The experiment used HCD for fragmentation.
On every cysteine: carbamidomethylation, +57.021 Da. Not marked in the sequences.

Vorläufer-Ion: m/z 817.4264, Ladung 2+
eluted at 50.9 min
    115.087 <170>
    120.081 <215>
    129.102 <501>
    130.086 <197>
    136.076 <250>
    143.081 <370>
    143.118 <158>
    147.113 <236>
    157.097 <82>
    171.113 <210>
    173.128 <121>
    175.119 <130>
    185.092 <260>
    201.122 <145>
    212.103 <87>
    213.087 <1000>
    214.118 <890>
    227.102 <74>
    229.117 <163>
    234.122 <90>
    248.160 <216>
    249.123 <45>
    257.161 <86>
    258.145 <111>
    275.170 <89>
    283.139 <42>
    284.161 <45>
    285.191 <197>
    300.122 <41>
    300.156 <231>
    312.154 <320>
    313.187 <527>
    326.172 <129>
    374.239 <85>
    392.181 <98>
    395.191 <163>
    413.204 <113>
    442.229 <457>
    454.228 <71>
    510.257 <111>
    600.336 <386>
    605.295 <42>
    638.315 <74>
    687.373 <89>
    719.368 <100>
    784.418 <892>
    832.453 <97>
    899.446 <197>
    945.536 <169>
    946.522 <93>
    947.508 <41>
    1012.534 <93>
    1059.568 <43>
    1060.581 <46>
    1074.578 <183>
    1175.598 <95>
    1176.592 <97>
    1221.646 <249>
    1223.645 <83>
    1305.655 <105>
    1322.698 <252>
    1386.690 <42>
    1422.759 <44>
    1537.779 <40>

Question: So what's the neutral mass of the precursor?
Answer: With 1.00728 as the proton mass, (m/z − 1.00728) × 2 = 1632.838 Da.

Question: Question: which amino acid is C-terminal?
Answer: Lysine, i.e. K.

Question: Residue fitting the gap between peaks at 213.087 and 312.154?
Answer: The gap is 99.067, which matches valine (V), residue mass 99.068.

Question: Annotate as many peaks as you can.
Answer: 147.113 = y1 +K, 248.160 = y2 +T, 719.368 = y6, 832.453 = y7 +L, 945.536 = y8 +L, 1074.578 = y9 +E, 1221.646 = y10 +F, 1322.698 = y11 +T, 213.087 = b2 +PD, 312.154 = b3 +V, 413.204 = b4 +T, 1386.690 = b12, 129.102 = y1-H2O, 130.086 = y1-NH3, 395.191 = b4-H2O, 185.092 = a2, 284.161 = a3, 120.081 = immonium F

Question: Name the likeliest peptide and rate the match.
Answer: PDVTFELLREGETK, almost certain